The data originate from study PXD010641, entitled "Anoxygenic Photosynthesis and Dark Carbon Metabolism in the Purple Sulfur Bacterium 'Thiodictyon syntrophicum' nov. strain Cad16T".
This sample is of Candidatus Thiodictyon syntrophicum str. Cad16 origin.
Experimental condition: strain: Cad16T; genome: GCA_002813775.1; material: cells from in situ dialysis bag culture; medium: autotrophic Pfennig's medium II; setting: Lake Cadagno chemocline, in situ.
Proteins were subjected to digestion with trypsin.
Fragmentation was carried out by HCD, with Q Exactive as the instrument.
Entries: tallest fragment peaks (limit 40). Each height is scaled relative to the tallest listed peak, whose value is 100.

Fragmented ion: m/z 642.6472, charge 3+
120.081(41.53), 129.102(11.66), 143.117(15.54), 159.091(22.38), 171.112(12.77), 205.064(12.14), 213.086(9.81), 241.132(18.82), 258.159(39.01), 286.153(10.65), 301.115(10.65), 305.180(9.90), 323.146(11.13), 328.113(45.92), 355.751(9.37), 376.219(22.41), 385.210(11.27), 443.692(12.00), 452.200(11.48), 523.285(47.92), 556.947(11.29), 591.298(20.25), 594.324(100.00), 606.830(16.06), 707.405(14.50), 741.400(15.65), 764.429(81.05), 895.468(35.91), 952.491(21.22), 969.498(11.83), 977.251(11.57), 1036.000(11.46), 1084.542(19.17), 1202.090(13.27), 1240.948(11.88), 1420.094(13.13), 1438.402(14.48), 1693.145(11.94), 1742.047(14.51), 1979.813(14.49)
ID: WVENGIGM[+15.9949]AGMGIAFATGK [0.99]
Modified residues: oxidation on M8; Formula: C85H132N22O25S2; Calculated monoisotopic mass: 1924.9175 Da; Mass error: +1.2 ppm; Intensity explained: 60%; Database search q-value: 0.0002; Protein match: SCP-2 sterol transfer family protein (THSYN_06835, A0A2K8U521); Protein's organism: Candidatus Thiodictyon; Order taken from the database: W1-V2, E3-A9, T17-K19
Peak assignments:
594.324: y6
764.429: y8
523.285: y5
120.081: F immonium
258.159: a2
895.468: y9
376.219: y4
159.091: W immonium
952.491: y10
143.117: internal GI-CO
707.405: y7
171.112: internal GI
205.064: internal GM[+15.9949]
129.102: y1-H2O
286.153: b2
301.115: internal ENG
305.180: y3